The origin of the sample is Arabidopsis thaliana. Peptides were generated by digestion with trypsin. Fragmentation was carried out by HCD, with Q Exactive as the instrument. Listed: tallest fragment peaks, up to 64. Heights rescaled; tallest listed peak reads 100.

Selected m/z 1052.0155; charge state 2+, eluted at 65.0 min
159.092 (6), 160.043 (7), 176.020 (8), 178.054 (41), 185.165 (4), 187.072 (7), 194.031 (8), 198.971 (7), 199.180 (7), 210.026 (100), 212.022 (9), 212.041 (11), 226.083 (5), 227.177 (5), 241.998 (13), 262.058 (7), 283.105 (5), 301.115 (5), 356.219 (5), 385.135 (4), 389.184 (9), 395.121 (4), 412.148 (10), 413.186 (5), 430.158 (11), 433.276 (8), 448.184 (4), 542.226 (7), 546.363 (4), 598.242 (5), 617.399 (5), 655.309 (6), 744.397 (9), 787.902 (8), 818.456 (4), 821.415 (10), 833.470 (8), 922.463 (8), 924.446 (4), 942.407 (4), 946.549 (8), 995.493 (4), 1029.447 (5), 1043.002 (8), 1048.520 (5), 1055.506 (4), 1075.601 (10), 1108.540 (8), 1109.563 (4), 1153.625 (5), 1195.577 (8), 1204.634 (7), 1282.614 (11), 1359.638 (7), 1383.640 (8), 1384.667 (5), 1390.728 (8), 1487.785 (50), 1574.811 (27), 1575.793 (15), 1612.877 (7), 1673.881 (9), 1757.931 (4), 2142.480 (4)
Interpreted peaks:
- y4, 433.276
- y5 +L, 546.363
- y6 +A, 617.399
- y8 +SE, 833.470
- y9 +L, 946.549
- y10 +E, 1075.601
- y11 +E, 1204.634
- y12 +W, 1390.728
- y13 +P, 1487.785
- y13(2+), 744.397
- y14 +S, 1574.811
- y14(2+), 787.902
- y15 +V, 1673.881
- b3 +ENG, 301.115
- b4 +E, 430.158
- b2-H2O, 226.083
- b3-H2O, 283.105
- b4-H2O, 412.148
- b6-H2O, 598.242
- parent-H2O(2+), 1043.002
- int(PWE), 413.186
- int(PWEE), 542.226
- int(PWEEL), 655.309
- Imm-W, 159.092
Putative IDs:
#1 ENGEVSPWEELSEALSAKK | very high, 99%
Modifications: none
Elemental formula: C91H143N23O34
Precursor mass error: -0.2 ppm
Explained intensity: 37%
Bonds covered: 12 of 18
Protein match: Coilin (COIL, Q8RWK8)
Residues: 546-564
Organism: Arabidopsis thaliana